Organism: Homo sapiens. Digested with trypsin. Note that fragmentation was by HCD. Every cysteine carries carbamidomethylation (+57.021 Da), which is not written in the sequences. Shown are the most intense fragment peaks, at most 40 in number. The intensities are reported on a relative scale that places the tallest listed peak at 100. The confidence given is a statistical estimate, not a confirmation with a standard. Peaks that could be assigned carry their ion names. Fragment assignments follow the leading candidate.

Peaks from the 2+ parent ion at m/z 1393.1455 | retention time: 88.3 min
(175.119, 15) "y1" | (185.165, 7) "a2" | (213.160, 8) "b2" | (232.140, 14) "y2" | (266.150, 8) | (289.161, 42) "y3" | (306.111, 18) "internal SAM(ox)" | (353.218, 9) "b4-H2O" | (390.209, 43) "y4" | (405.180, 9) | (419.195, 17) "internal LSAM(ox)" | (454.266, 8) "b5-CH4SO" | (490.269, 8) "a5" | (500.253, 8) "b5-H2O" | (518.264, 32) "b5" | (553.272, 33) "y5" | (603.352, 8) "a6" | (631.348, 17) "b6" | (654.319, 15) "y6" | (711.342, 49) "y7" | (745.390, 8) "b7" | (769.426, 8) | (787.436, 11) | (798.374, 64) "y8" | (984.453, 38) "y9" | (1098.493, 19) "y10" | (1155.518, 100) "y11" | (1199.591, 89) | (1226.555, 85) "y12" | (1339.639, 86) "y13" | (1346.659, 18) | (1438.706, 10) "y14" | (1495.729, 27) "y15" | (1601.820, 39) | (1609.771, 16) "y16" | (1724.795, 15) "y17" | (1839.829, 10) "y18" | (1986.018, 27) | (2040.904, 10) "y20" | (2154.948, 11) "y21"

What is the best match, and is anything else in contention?
VLSAM(ox)INSNDDNGVLAGNWSGTYTGGR, secure, 99%

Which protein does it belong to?
Protein-glutamine gamma-glutamyltransferase E (TGM3, Q08188), residues 219 to 245.

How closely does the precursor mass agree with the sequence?
Compared with the calculated m/z (1393.1459), the error amounts to -0.3 ppm.

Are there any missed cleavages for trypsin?
None present.

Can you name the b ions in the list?
b2, b5, b6 and b7.